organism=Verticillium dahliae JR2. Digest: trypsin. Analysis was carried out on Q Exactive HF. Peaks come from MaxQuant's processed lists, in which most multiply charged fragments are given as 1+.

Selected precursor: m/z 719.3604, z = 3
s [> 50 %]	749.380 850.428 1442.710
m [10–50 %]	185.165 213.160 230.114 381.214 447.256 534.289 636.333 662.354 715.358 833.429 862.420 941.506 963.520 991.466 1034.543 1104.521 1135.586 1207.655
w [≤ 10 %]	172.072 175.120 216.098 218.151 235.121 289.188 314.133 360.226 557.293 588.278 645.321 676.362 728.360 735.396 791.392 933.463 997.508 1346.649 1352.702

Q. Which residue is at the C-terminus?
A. K, that is, lysine.

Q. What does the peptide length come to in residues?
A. It contains 22 residues.

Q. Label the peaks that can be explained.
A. 185.165 = a(2); 213.160 = b(2); 216.098 = int. SQ; 218.151 = y(2); 230.114 = int. SAA; 289.188 = y(3); 360.226 = y(4); 381.214 = b(4)-H2O; 447.256 = y(5); 534.289 = y(6); 557.293 = b(6); 645.321 = y(7)-NH3; 662.354 = y(7); 749.380 = y(8); 791.392 = b(8); 850.428 = y(9); 963.520 = y(10); 1034.543 = y(11); 1104.521 = b(11)-H2O; 1135.586 = y(12)

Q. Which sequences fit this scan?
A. VLADGTYATETALTSQSSAAAK
How sure: high

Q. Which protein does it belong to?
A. Coatomer subunit beta (BJF96_g5154, A0AA45ALH8), residues 521 to 542.